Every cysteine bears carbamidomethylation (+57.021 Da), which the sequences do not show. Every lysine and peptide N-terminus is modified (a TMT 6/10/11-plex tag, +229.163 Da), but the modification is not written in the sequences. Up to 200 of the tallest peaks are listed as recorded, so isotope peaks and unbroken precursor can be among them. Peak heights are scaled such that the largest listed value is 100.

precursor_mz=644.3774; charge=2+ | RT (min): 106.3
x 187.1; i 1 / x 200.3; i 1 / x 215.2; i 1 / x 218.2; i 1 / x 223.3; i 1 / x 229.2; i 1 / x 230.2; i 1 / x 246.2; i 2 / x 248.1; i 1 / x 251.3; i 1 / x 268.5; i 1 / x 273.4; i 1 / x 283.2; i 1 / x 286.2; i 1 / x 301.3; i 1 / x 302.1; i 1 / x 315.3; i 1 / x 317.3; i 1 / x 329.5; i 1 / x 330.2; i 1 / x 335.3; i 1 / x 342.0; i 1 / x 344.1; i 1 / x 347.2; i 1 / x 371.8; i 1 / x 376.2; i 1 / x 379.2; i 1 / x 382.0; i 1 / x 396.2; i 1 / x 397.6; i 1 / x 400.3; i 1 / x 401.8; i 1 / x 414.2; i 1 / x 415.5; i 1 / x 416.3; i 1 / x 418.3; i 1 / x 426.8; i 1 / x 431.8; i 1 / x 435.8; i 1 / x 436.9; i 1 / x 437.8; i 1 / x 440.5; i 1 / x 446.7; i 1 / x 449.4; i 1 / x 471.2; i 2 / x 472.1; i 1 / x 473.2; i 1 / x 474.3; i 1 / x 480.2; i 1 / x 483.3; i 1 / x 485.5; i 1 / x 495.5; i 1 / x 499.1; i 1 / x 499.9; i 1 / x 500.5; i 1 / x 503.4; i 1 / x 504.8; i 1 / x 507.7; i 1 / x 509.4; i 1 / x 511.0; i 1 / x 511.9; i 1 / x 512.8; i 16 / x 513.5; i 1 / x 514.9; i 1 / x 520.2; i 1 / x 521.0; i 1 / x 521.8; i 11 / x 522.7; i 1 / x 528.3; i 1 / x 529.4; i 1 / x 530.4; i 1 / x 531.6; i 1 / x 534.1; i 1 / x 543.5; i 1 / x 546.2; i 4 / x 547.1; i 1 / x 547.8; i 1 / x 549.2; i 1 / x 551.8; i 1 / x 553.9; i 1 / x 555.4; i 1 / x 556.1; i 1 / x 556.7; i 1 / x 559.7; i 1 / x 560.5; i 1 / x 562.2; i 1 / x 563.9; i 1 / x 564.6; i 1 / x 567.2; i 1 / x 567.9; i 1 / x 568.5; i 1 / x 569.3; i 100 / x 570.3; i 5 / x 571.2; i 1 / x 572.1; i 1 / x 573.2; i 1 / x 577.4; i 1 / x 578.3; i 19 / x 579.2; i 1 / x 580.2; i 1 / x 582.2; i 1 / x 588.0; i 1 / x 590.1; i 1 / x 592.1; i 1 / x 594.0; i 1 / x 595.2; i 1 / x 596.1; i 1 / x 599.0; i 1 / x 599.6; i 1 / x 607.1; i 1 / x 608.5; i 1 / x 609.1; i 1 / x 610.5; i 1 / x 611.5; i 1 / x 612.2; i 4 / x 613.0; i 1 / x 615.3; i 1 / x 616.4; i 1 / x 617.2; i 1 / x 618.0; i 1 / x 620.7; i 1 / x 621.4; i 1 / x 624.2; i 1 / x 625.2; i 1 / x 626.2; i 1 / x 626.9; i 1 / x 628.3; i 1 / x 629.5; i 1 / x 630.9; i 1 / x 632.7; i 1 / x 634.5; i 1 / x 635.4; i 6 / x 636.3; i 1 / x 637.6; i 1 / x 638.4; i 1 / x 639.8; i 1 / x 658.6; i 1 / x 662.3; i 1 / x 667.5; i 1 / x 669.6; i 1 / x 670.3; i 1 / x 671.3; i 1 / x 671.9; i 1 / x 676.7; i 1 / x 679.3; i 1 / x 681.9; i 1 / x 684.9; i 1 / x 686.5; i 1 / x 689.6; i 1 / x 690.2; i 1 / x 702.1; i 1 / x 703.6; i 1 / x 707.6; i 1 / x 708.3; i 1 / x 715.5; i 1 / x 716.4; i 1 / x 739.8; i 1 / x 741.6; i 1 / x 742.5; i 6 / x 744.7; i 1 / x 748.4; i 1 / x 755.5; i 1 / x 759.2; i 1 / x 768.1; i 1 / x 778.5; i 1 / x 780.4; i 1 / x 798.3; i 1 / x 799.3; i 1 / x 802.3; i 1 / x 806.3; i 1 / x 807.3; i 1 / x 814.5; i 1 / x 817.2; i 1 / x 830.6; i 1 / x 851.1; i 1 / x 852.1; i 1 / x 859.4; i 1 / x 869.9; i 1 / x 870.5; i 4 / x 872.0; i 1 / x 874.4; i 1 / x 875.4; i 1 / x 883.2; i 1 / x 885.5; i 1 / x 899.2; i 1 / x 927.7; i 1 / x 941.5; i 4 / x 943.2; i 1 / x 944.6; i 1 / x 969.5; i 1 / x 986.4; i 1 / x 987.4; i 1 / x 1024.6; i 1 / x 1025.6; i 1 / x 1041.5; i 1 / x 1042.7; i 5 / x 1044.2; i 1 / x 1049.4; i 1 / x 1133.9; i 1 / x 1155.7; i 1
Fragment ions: 546.2 = y5, 471.2 = b3, 742.5 = b6, 870.5 = b7, 941.5 = b8, 1042.7 = b9, 635.4 = parent-H2O++, 472.1 = b3 13C, 547.1 = y5 13C
Candidates, best first:
1. ALGTAVQATLN (very likely, 90%)
Mods: only the fixed ones
Monoisotopic mass: 1286.7397 Da
Error: +0.4 ppm
Explained intensity: 13%
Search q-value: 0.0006
From protein: E3 ubiquitin-protein ligase HERC2 (PAPYR_6903, A0ABQ8UH86)
Species: Paratrimastix pyriformis

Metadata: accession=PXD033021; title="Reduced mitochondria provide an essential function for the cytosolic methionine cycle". Sample: Paratrimastix pyriformis. Sample conditions: material: cells; tmt channels: differential centrifugation subcellular fractions (LOPIT). Enzyme: trypsin. For these measurements the instrument was Orbitrap Fusion and fragmentation was done by CID. The fragment scans are low resolution (about ±0.5 m/z).